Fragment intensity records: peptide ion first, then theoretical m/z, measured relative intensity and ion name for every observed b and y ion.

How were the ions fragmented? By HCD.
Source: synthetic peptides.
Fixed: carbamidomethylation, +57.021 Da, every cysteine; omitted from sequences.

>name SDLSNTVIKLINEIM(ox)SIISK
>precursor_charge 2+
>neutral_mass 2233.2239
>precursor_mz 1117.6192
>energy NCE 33
mz | Abundance | ion
147.113 | 30 | y1
234.145 | 100 | y2
316.150 | 19 | b3
347.229 | 76 | y3
403.182 | 22 | b4
460.313 | 22 | y4
517.225 | 5 | b5
547.345 | 24 | y5
618.273 | 51 | b6
694.380 | 30 | y6
714.391 | 24 | b13(2+)
717.341 | 41 | b7
807.464 | 22 | y7
830.425 | 19 | b8
936.507 | 8 | y8
958.520 | 8 | b9
1016.590 | 22 | y18(2+)
1050.550 | 41 | y9
1071.604 | 49 | b10
1163.634 | 27 | y10
1184.688 | 46 | b11
1276.718 | 41 | y11
1404.813 | 32 | y12
1427.774 | 19 | b13
1517.897 | 22 | y13

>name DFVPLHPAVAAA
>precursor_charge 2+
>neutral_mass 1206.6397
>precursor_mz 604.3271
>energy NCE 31
mz | Abundance | ion
161.092 | 18 | y2
232.129 | 3 | y3
263.103 | 100 | b2
362.171 | 12 | b3
423.745 | 2 | y9(2+)
499.287 | 18 | y6
636.346 | 6 | y7
709.367 | 6 | b6
749.430 | 1 | y8
846.483 | 67 | y9
877.457 | 3 | b8
945.552 | 8 | y10
976.525 | 7 | b9
1047.562 | 13 | b10
1118.599 | 2 | b11

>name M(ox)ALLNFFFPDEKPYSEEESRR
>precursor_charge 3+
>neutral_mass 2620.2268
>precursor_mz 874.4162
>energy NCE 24
mz | Abundance | ion
175.119 | 4 | y1
219.080 | 28 | b2
332.164 | 60 | b3
418.252 | 2 | y3
445.248 | 14 | b4
559.291 | 8 | b5
576.768 | 6 | y9(2+)
640.815 | 7 | y10(2+)
705.336 | 21 | y11(2+)
706.359 | 12 | b6
811.376 | 45 | y13(2+)
853.428 | 41 | b7
884.910 | 50 | y14(2+)
958.445 | 70 | y15(2+)
1000.496 | 3 | b8
1031.979 | 48 | y16(2+)
1089.000 | 100 | y17(2+)
1145.542 | 74 | y18(2+)
1202.084 | 23 | y19(2+)
1237.603 | 4 | y20(2+)

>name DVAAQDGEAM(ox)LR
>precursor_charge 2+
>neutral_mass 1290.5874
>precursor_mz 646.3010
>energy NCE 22
mz | Abundance | ion
175.119 | 7 | y1
215.103 | 56 | b2
286.140 | 91 | b3
288.203 | 10 | y2
357.177 | 57 | b4
435.238 | 11 | y3
468.216 | 33 | y8(2+)
485.235 | 17 | b5
503.735 | 32 | y9(2+)
506.276 | 29 | y4
539.253 | 82 | y10(2+)
588.788 | 3 | y11(2+)
600.262 | 12 | b6
635.318 | 10 | y5
657.284 | 2 | b7
692.340 | 57 | y6
786.326 | 6 | b8
807.367 | 100 | y7
857.364 | 3 | b9
935.425 | 92 | y8
1004.399 | 3 | b10
1006.462 | 54 | y9
1077.499 | 36 | y10
1117.483 | 2 | b11

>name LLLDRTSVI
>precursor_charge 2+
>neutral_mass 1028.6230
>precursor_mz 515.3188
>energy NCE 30
mz | Abundance | ion
132.102 | 27 | y1
227.175 | 29 | b2
231.170 | 5 | y2
340.259 | 2 | b3
400.237 | 2 | b7(2+)
575.351 | 3 | y5
611.388 | 2 | b5
690.378 | 18 | y6
799.467 | 16 | b7
803.462 | 100 | y7
898.536 | 17 | b8
916.546 | 17 | y8

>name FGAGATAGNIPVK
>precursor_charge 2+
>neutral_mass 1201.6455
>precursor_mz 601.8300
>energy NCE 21
mz | Abundance | ion
147.113 | 12 | y1
205.097 | 37 | b2
246.181 | 3 | y2
276.134 | 35 | b3
333.156 | 19 | b4
343.234 | 97 | y3
400.237 | 2 | y8(2+)
404.193 | 58 | b5
435.756 | 2 | y9(2+)
456.318 | 8 | y4
464.267 | 2 | y10(2+)
499.785 | 23 | y11(2+)
505.241 | 17 | b6
528.296 | 14 | y12(2+)
570.361 | 5 | y5
576.278 | 18 | b7
627.382 | 63 | y6
633.299 | 2 | b8
698.420 | 59 | y7
747.342 | 4 | b9
799.467 | 100 | y8
860.426 | 31 | b10
870.504 | 20 | y9
927.526 | 42 | y10
998.563 | 11 | y11
1055.584 | 8 | y12
1056.547 | 8 | b12